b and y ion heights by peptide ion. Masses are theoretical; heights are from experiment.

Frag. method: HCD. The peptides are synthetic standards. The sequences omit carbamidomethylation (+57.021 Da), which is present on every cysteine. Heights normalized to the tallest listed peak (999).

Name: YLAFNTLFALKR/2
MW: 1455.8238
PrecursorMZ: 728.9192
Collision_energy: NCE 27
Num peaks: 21
175.119 150 y1
277.155 639 b2
303.214 90 y2
348.192 450 b3
416.298 80 y3
481.793 60 y8²⁺
487.335 150 y4
495.260 60 b4
555.327 320 y9²⁺
590.846 999 y10²⁺
609.303 30 b5
634.404 320 y5
647.388 250 y11²⁺
710.351 40 b6
747.488 260 y6
823.435 20 b7
848.535 280 y7
962.578 490 y8
1041.540 10 b9
1109.647 360 y9
1180.684 629 y10

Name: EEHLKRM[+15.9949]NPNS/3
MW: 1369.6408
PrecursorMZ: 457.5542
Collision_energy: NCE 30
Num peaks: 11
106.050 929 y1
220.093 186 y2
259.092 139 b2
317.146 325 y3
396.151 279 b3
470.737 139 b7²⁺
488.256 232 y8²⁺
527.759 999 b8²⁺
556.785 534 y9²⁺
576.285 232 b9²⁺
633.306 627 b10²⁺

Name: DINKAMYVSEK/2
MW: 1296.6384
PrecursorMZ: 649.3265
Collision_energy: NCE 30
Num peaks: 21
147.113 330 y1
229.118 300 b2
276.155 140 y2
343.161 110 b3
363.187 519 y3
462.256 200 y4
471.256 80 b4
478.250 110 y8²⁺
535.271 500 y9²⁺
542.293 160 b5
591.813 180 y10²⁺
625.319 250 y5
673.334 130 b6
756.360 440 y6
827.397 999 y7
836.397 110 b7
935.466 100 b8
955.492 300 y8
1022.498 20 b9
1069.535 380 y9
1151.540 20 b10

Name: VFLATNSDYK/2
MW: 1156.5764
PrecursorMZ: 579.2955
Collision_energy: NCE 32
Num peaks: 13
147.113 50 y1
247.144 999 b2
310.176 260 y2
360.228 150 b3
425.203 60 y3
431.265 20 b4
456.227 10 y8²⁺
512.235 90 y4
626.278 120 y5
727.326 360 y6
798.363 679 y7
911.447 809 y8
1058.515 130 y9

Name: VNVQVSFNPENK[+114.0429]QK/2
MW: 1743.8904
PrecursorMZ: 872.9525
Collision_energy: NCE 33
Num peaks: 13
147.113 70 y1
214.119 999 b2
313.187 420 b3
441.246 360 b4
517.309 220 y3
540.314 120 b5
631.352 190 y4
857.448 929 y6
971.490 280 y7
1118.559 170 y8
1205.591 579 y9
1304.659 280 y10
1432.718 70 y11

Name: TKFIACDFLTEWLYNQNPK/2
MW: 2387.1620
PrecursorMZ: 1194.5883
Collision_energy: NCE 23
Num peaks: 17
244.166 666 y2
358.208 666 y3
490.302 333 b4
561.340 333 b5
600.310 666 y5
721.370 333 b6
763.373 666 y6
836.397 666 b7
876.457 666 y7
983.466 333 b8
1062.537 999 y8
1080.017 333 y17²⁺
1096.550 666 b9
1191.579 666 y9
1197.597 333 b10
1292.627 666 y10
1326.640 666 b11

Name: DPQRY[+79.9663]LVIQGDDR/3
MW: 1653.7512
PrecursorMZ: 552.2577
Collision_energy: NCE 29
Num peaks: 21
175.119 190 y1
213.087 20 b2
290.146 519 y2
295.630 60 y5²⁺
352.172 140 y6²⁺
370.642 250 b5²⁺
405.173 60 y3
427.184 529 b6²⁺
462.194 689 y4
476.718 450 b7²⁺
497.247 40 b4
533.260 80 b8²⁺
590.253 999 y5
657.814 40 y10²⁺
703.337 859 y6
740.276 220 b5
802.405 280 y7
853.360 480 b6
915.489 20 y8
952.429 709 b7
1065.513 130 b8

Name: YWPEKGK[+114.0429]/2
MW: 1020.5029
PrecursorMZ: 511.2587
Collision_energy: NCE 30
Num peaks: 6
336.687 200 y5²⁺
350.150 170 b2
429.727 30 y6²⁺
446.272 90 y3
575.315 30 y4
672.367 999 y5

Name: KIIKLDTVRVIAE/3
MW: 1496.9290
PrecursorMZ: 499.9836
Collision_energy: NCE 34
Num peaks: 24
148.060 999 y1
219.098 480 y2
242.186 190 b2
298.728 10 b5²⁺
332.182 10 y3
355.270 140 b3
356.242 60 b6²⁺
483.365 50 b4
534.350 230 b9²⁺
572.340 200 y10²⁺
583.885 260 b10²⁺
587.351 120 y5
596.449 20 b5
628.882 140 y11²⁺
640.427 440 b11²⁺
675.945 360 b12²⁺
685.424 140 y12²⁺
686.420 120 y6
711.476 20 b6
787.467 210 y7
812.524 20 b7
902.494 180 y8
1015.578 140 y9
1143.673 40 y10

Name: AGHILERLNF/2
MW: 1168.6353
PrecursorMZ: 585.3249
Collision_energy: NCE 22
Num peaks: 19
166.086 90 y1
266.125 579 b3
280.129 100 y2
379.209 460 b4
389.222 30 b7²⁺
393.213 20 y3
445.764 70 b8²⁺
492.293 190 b5
502.785 669 b9²⁺
521.296 999 y8²⁺
549.314 100 y4
549.806 130 y9²⁺
621.336 80 b6
678.357 250 y5
777.437 40 b7
791.441 619 y6
890.521 100 b8
904.525 360 y7
1004.564 20 b9

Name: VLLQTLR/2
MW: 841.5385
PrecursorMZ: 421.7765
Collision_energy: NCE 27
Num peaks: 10
175.119 40 y1
213.160 310 b2
288.203 20 y2
315.700 60 y5²⁺
326.244 20 b3
372.242 20 y6²⁺
389.251 140 y3
517.309 350 y4
630.393 999 y5
743.477 180 y6

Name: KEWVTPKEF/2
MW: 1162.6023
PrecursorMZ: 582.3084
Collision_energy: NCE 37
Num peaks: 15
166.086 358 y1
258.145 226 b2
295.129 38 y2
423.224 321 y3
444.224 170 b3
499.769 75 b8²⁺
520.277 999 y4
543.293 189 b4
621.324 377 y5
644.340 358 b5
720.393 57 y6
741.393 189 b6
869.488 57 b7
906.472 113 y7
1035.515 57 y8